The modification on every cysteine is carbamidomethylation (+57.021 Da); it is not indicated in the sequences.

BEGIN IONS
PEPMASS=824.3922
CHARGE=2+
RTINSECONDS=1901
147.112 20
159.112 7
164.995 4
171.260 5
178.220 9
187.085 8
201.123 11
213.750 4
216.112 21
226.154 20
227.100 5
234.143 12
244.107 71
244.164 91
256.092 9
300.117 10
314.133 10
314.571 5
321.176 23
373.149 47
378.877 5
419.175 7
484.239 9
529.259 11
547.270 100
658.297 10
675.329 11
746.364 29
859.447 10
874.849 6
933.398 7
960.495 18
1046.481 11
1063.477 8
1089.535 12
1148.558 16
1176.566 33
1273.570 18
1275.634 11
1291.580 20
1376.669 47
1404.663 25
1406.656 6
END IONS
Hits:
1. GWEVSETIAQPESSK (99%)
Modifications: none
Formula: C71H110N18O27
Theoretical neutral mass: 1646.7788 Da
Precursor error: -5.4 ppm
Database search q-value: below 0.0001
From protein: Valine--tRNA ligase (valS, A5FHM0)
Protein's organism: Flavobacterium johnsoniae
What each peak is: y(1) at 147.112; a(2) at 216.112; internal PE at 227.100; y(2) at 234.143; b(2) at 244.107; internal PES at 314.133; y(3) at 321.176; b(3) at 373.149; y(5)-18 at 529.259; y(5) at 547.270; y(6)-17 at 658.297; y(6) at 675.329; y(7) at 746.364; y(8) at 859.447; y(9) at 960.495; y(10) at 1089.535; y(11) at 1176.566; y(12) at 1275.634

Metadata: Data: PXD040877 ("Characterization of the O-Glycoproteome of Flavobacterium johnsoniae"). This sample is of Flavobacterium johnsoniae UW101 origin. Sample conditions: strain: UW101; material: soluble fraction; extract: SDS-PAGE gel bands, trypsin digest. Enzyme used for proteolysis: trypsin. Acquisition was done on Orbitrap Fusion Lumos.